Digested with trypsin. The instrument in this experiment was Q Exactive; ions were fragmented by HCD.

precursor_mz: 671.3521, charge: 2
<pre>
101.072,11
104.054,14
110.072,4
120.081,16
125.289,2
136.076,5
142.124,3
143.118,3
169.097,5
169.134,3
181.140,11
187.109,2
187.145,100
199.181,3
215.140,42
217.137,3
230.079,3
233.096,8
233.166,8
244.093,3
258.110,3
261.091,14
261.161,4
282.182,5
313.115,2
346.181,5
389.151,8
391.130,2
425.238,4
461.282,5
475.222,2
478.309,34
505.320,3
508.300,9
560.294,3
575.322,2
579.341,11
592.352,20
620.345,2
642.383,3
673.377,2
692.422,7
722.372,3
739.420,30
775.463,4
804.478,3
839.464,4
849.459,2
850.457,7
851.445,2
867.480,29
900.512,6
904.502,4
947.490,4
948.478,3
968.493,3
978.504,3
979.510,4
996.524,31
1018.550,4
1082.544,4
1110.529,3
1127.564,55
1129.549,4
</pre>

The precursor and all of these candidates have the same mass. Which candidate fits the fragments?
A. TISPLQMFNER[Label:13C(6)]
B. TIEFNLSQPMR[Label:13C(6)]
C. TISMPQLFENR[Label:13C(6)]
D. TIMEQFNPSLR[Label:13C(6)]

D; TIMEQFNPSLR[Label:13C(6)]. Looking at matched b and y ions, we get 3 for A, 4 for B, 3 for C and 10 for D.

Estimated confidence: 0.99
Marked peaks: imm. Q 101.07; imm. M 104.05; imm. F 120.08; y1 181.14; a2 187.15; b2 215.14; internal ME-CO 233.10; internal EQ 258.11; internal ME 261.09; b3 346.18; internal MEQ 389.15; y7-H2O^2+ 425.24; y4-NH3 461.28; b4 475.22; y4 478.31; y5-NH3 575.32; y5 592.35; y6 739.42; y7-NH3 850.46; y7 867.48; y8-H2O 978.50; y8-H2O M+1 979.51; y8 996.52; y9-NH3 1110.53; y9 1127.56